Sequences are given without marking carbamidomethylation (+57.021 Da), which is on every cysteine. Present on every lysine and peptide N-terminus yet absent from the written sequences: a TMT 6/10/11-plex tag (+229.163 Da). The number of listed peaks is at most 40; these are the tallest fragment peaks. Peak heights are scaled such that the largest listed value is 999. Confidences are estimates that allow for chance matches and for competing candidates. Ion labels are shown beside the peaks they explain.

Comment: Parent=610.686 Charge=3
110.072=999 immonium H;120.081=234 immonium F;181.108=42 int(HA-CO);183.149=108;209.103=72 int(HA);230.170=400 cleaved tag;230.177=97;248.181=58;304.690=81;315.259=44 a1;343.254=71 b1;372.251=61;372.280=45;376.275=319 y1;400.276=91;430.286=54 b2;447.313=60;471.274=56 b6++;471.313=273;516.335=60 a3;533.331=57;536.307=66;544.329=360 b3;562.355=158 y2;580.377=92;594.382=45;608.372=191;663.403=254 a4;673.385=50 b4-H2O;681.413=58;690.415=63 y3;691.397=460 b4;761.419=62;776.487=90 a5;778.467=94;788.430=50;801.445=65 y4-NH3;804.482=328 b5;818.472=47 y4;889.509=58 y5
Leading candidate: LSNFLHAQQWK (very strong, 99%)
Calculated mass: 1829.0354 Da; Explained intensity: 73%; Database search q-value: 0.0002; Observed mass: 1829.036 Da

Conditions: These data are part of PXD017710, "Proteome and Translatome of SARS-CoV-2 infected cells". Sample: Homo sapiens. Experimental condition: run type: fraction series; material: cells; fraction: 8. Enzyme used for proteolysis: trypsin. Recorded with HCD fragmentation (instrument: Q Exactive HF).